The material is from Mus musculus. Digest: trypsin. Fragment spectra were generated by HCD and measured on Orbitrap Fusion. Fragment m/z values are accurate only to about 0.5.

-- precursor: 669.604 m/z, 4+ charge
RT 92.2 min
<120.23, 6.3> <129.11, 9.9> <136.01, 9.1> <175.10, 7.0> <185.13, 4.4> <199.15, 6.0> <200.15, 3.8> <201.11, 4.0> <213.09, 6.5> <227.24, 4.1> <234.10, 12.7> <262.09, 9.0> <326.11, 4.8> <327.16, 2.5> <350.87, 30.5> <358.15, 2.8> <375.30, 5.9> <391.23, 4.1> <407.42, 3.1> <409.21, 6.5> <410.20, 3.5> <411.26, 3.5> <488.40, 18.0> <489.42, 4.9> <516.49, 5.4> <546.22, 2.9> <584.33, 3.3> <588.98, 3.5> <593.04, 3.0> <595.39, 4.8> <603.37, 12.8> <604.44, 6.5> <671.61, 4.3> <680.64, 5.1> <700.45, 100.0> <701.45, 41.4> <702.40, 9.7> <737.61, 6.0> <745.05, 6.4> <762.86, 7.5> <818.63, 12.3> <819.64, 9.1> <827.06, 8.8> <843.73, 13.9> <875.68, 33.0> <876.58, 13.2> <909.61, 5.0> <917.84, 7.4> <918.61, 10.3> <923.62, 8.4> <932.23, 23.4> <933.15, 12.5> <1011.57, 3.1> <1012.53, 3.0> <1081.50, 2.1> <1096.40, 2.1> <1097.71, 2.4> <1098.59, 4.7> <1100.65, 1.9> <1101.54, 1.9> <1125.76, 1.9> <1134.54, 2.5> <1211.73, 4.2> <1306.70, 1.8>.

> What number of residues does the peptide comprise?
Residues: 23.

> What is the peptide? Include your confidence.
NFFNELSHKGNAIYNLLPDIISR
Confidence: 99%
Alternative assignments: none

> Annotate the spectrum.
ion	m/z
F immonium	120.23
Y immonium	136.01
y1	175.10
a2	234.10
b2 or y2	262.09
y6^2	350.87
y3	375.30
b3-H2O	391.23
y7^2	407.42
b3	409.21
y4	488.40
y4+i	489.42
y5	603.37
y5+i	604.44
y6	700.45
y6+i	701.45
b14^2	818.63
y15^2	843.73
b15^2	875.68
y8-NH3	909.61
b16^2	932.23

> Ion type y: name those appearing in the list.
y1, y3, y4, y5, y6, y7 and y15.

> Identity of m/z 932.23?
At m/z 932.23 the ion is b16^2, which denotes the first 16 residues (NFFNELSHKGNAIYNL), charge 2+.

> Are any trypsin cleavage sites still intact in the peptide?
1, C-terminal to K9.